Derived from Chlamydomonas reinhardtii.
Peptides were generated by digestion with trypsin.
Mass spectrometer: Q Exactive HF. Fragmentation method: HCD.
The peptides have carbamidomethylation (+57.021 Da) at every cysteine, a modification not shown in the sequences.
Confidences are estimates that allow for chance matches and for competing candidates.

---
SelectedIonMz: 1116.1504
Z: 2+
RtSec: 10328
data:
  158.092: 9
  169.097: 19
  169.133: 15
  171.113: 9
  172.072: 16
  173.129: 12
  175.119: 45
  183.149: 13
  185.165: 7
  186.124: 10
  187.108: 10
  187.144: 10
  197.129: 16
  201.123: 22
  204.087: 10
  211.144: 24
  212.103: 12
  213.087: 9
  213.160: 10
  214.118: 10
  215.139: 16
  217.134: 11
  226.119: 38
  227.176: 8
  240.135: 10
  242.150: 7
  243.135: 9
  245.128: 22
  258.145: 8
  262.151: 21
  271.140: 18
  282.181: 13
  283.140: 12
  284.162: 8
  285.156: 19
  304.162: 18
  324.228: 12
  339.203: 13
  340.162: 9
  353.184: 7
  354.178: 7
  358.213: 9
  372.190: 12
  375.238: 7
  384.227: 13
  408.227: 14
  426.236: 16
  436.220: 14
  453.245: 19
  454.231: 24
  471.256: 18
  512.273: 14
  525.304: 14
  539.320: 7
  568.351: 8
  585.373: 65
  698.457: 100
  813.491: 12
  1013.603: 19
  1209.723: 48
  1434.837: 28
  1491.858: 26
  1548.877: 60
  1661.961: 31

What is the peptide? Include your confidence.
VSLGNVLGGPQPVSLDIPLISR
Estimated confidence: 0.99

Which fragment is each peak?
y1-NH3 = 158.092, b2-H2O = 169.097, internal PV-CO = 169.133, internal LG = 171.113, internal GN = 172.072, internal SL-CO = 173.129, y1 = 175.119, internal IP-CO = 183.149, internal VL-CO = 185.165, internal NV-CO = 186.124, b2 = 187.108, internal PV = 197.129, internal SL = 201.123, internal IP = 211.144, internal GGP = 212.103, internal VL = 213.160, internal NV = 214.118, internal PQ = 226.119, internal LI = 227.176, internal SLG-H2O = 240.135, y2-NH3 = 245.128, internal SLG = 258.145, y2 = 262.151, internal GNV = 271.140, b3-H2O = 282.181, internal GPQ = 283.140, internal PVS = 284.162, internal LGN = 285.156, internal IPL = 324.228, b4-H2O = 339.203, internal GGPQ = 340.162, y3-NH3 = 358.213, internal SLGN = 372.190, y3 = 375.238, internal LGNV = 384.227, b5-H2O = 453.245, b5-NH3 = 454.231, b5 = 471.256, internal PVSLD = 512.273, y5-NH3 = 568.351, y5 = 585.373, y6 = 698.457, y7 = 813.491, y9 = 1013.603, y11 = 1209.723, y13 = 1434.837, y14 = 1491.858, y15 = 1548.877, y16 = 1661.961

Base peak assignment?
The peak at m/z 698.457 comes from y6, that is, the last 6 residues (IPLISR), charge 1+.

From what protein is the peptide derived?
Uncharacterized protein (CHLRE_17g705000v5, A8IPQ9), residues 96 to 117.